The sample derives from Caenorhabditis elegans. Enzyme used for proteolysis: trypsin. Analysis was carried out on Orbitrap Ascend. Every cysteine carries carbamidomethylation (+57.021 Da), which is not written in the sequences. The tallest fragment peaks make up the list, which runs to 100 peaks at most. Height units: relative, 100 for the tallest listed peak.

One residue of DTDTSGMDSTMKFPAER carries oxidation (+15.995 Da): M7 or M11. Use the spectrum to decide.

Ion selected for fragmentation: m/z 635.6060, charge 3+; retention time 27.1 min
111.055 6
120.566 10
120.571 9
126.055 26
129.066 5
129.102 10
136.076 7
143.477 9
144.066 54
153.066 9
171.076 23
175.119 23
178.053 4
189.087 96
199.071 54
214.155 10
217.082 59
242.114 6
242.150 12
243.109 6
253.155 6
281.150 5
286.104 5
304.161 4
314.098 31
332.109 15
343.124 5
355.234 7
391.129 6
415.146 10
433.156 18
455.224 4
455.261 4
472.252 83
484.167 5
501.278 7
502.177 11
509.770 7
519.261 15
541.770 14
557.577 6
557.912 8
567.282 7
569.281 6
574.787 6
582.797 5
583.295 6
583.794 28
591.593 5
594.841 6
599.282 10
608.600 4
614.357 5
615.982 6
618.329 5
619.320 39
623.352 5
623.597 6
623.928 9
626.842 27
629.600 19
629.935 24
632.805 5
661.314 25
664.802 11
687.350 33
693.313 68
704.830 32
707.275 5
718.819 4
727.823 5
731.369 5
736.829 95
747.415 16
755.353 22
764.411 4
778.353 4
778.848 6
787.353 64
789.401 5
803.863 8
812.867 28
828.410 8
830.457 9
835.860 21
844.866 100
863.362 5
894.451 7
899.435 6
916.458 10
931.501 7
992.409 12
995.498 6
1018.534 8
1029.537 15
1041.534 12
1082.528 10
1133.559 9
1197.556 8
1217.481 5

Fits M11, not M7: y9^2+ at 541.770, y10^2+ at 599.282 and y9 at 1082.528. Position of the modification: M11. Written out: DTDTSGMDSTM(+15.99)KFPAER.

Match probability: 99%
Ions assigned: y1 175.12, a2 189.09, b2-H2O 199.07, b2 217.08, y2 304.16, b3-H2O 314.10, b3 332.11, SGMD internal 391.13, b4-H2O 415.15, b4 433.16, y4-NH3 455.22, y4 472.25, b5-H2O 502.18, y9-CH4SO^2+ 509.77, y9^2+ 541.77, y10-CH4SO^2+ 567.28, y10^2+ 599.28, y5 619.32, precursor-H2O^3+ 629.60, precursor-NH3^3+ 629.94, y11-CH4SO^2+ 632.81, y12-CH4SO^2+ 661.31, y11^2+ 664.80, y12^2+ 693.31, y13-CH4SO^2+ 704.83, y13-H2O^2+ 727.82, y13^2+ 736.83, y6 747.42, y14-CH4SO^2+ 755.35, y14-H2O^2+ 778.35, y14-H2O^2+ iso1 778.85, y14^2+ 787.35, y15-CH4SO^2+ 812.87, y7-CH4SO 830.46, y15-H2O^2+ 835.86, y15^2+ 844.87, y7 894.45, y8-CH4SO 931.50, y8 995.50, y9-CH4SO 1018.53, y9 1082.53, y10-CH4SO 1133.56, y10 1197.56